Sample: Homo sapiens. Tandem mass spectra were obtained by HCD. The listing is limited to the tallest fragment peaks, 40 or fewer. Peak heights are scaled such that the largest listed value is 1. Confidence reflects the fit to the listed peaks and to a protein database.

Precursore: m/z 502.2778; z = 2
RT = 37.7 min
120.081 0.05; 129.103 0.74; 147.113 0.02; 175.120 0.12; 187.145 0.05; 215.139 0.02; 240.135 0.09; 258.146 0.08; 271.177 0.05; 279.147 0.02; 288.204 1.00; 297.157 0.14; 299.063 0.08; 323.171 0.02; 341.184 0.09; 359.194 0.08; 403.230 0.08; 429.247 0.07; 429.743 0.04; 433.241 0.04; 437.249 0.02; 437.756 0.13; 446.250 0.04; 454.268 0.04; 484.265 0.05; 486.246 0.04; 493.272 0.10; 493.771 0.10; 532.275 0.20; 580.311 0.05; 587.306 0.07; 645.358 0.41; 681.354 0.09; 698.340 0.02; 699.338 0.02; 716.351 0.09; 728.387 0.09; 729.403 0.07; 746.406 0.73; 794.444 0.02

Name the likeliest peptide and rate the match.
EKTIEN(+0.98)LR, 0.99

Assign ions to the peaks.
175.120 = y1, 187.145 = int(TI-CO), 215.139 = int(TI), 240.135 = b2-H2O, 258.146 = b2, 271.177 = y2-NH3, 288.204 = y2, 341.184 = b3-H2O, 359.194 = b3, 403.230 = y3, 437.756 = y7^2, 454.268 = b4-H2O, 493.272 = prec-H2O^2, 493.771 = prec-H2O^2 M+1, 532.275 = y4, 645.358 = y5, 698.340 = b6-H2O, 716.351 = b6, 746.406 = y6